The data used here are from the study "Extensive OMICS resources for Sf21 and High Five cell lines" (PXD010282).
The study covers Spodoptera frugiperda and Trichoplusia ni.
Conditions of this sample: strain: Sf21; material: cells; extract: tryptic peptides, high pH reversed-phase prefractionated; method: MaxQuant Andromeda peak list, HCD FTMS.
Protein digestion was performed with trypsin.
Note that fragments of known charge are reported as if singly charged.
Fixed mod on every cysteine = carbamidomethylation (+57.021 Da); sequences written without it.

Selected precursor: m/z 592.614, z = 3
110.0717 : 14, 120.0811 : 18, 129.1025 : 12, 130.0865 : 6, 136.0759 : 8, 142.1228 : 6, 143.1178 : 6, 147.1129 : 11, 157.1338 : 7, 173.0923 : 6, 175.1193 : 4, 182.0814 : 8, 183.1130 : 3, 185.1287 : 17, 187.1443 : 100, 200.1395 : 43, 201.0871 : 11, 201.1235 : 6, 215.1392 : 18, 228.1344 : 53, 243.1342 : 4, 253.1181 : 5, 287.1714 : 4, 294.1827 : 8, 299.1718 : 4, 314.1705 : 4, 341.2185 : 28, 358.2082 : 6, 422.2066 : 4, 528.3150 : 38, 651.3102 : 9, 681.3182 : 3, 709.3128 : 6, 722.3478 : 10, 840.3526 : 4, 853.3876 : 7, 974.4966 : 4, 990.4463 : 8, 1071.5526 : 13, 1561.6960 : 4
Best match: TIAEIEEHMAN(+0.98)GANFK (75%) or TIAEIEEHMANGAN(+0.98)FK (20%)
These differ only in where the modification sits.
Species: Spodoptera frugiperda | Neutral mass: 1774.820 Da
What each peak is (first sequence): 110.07 imm H | 120.08 imm F | 129.10 y1-18 | 130.09 y1-17 | 147.11 y1 | 157.13 IA-28 internal | 173.09 AE-28 internal | 185.13 IA internal | 187.14 a2 | 201.09 AE internal | 215.14 b2 | 243.13 EI internal | 294.18 y2 | 314.17 IAE internal | 651.31 y6 | 681.32 y12(2+) | 722.35 y7 | 853.39 y8 | 990.45 y9 | 1561.70 y14